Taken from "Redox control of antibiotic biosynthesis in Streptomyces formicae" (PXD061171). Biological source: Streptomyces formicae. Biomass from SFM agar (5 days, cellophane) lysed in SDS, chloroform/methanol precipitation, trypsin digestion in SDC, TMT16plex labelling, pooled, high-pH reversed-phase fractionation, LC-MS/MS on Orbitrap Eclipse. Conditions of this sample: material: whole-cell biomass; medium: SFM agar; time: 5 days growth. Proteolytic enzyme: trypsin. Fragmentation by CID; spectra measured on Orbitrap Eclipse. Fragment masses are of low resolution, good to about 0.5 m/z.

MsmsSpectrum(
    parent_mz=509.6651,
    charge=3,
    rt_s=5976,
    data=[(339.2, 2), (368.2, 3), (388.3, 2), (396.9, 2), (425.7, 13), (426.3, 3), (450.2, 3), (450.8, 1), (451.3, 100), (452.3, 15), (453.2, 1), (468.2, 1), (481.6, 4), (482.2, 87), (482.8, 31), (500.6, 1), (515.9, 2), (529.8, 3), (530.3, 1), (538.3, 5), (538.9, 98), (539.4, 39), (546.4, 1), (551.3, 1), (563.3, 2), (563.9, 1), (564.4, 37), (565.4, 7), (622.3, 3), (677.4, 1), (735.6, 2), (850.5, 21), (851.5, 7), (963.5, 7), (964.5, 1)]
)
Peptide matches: {"(+304.21)-FVALDLLK(+304.21)": "firm"}
Modifications: a TMTpro tag on the N-terminus and a TMTpro tag on K8 | Monoisotopic mass: 1525.9729 Da | Mass error: +0.4 ppm | Share of listed intensity explained: 58% | Cleavages seen: 7 of 7 | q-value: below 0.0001 | Precursor neutral mass: 1525.973 Da | Order taken from the database: none
Fragment matches: 451.3 is y1, 482.2 is b6++, 564.4 is y2, 850.5 is b5, 425.7 is b5++, 851.5 is b5 isotope, 963.5 is b6, 565.4 is y2 isotope, 538.3 is y7++, 622.3 is b3, 368.2 is b4++, 396.9 is y4++, 339.2 is y3++, 551.3 is b2, 964.5 is b6 isotope